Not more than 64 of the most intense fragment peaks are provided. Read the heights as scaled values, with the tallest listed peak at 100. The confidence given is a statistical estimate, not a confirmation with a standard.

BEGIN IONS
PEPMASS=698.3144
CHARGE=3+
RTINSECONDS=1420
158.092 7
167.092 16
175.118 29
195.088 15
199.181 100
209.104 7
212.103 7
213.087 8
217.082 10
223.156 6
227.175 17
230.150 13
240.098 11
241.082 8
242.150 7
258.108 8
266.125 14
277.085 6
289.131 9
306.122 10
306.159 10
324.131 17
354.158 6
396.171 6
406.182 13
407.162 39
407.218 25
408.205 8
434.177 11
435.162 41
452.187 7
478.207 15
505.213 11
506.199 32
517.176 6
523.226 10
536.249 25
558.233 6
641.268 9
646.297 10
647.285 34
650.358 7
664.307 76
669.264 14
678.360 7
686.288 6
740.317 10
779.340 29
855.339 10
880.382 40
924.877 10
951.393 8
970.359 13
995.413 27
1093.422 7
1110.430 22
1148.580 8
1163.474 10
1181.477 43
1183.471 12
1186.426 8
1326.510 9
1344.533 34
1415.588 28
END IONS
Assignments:
y1-NH3	158.092
internal-GH-CO	167.092
y1	175.118
internal-GH	195.088
a2	199.181
internal-HA	209.104
internal-DT	217.082
b2	227.175
internal-QE-H2O	240.098
internal-IQ	242.150
internal-QE	258.108
internal-GHA	266.125
y2-NH3	289.131
internal-EGH-H2O	306.122
y2	306.159
internal-EGH	324.131
internal-QEGH	452.187
y4	536.249
y5-H2O	646.297
y5-NH3	647.285
a6	650.358
y5	664.307
b6	678.360
y6	779.340
y7	880.382
y16-H2O++	924.877
b17-NH3++	951.393
y8	995.413
y9-NH3	1093.422
y9	1110.430
y10-H2O	1163.474
y10	1181.477
y11-H2O	1326.510
y11	1344.533
y12	1415.588
Candidate peptides:
#1 LIQEGHAYADDTDQETMR [near certain, 99%]
Modifications: none
Molecular formula: C86H133N25O34S
Monoisotopic mass: 2091.9167 Da
Explained intensity: 66%
Bond coverage: 12 of 17
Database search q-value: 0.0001
Protein: glutamate--tRNA ligase (MMYC01_207273, A0A175VZ50)
Species: Madurella mycetomatis
Order not shown by the fragments: Q3-H6, E15-T16

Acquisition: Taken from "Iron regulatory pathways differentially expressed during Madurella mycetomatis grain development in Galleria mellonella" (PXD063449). Source organism: Madurella mycetomatis. Conditions of this sample: strain: MM55; material: mycelia; treatment: iron limitation; time: 7 days; medium: iron-deplete yeast nitrogen base with glucose and glutamine, pH 6.5; extract: SDS lysate, FASP tryptic digest. Protease for the digest: trypsin. The peptide ions were fragmented by HCD; the mass spectrometer was Q Exactive.